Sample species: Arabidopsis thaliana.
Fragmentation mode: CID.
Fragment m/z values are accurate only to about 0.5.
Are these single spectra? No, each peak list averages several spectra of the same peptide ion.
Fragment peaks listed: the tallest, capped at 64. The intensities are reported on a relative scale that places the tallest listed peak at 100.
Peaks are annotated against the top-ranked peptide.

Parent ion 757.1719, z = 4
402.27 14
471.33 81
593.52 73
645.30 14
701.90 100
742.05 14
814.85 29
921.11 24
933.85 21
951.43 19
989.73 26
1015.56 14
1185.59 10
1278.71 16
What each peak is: 471.33: y4 | 1015.56: y9 | 701.90: y13 2+ | 921.11: y17 2+ | 1185.59: b9 | 593.52: b9 2+
Peptide call: (itraq8)-IVSGAPNEILLVLDGNTGLNM(ox)LPQAR (prob. 60%)